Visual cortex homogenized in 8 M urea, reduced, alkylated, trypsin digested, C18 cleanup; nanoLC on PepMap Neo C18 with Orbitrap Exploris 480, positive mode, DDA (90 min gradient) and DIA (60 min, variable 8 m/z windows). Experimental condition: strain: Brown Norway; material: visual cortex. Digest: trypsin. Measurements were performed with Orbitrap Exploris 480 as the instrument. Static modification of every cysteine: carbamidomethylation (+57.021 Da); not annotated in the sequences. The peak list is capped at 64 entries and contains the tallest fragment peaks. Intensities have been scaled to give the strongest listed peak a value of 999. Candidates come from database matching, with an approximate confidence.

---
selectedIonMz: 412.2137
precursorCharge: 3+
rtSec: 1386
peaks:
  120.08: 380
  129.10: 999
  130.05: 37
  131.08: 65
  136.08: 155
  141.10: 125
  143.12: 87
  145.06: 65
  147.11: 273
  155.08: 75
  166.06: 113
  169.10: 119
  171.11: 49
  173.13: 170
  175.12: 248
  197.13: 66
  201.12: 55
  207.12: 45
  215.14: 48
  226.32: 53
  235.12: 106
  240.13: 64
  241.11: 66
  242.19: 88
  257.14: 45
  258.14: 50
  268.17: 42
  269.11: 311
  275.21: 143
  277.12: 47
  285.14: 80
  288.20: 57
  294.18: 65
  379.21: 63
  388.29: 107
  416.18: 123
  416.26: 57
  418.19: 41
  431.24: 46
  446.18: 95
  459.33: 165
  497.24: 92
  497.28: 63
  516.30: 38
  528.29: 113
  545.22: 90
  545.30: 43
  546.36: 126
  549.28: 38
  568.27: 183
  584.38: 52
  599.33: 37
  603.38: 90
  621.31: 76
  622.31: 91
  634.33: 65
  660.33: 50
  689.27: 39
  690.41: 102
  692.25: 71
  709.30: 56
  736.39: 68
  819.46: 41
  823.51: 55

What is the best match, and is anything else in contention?
MHFESGSALKK
Conf.: 99%
Other candidates: none found

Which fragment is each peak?
  120.08 imm(F)
  129.10 y1-H2O
  147.11 y1
  241.11 a2
  269.11 b2
  275.21 y2
  388.29 y3
  416.18 b3
  459.33 y4
  545.22 b4
  546.36 y5
  603.38 y6
  689.27 b6
  690.41 y7
  819.46 y8
Another precursor seems to contribute: CREMDEQIR (3+, m/z 412.85): y1 175.12, y2 288.20, y3 416.26, b3 446.18, y4 545.30, y5 660.33, b5 692.25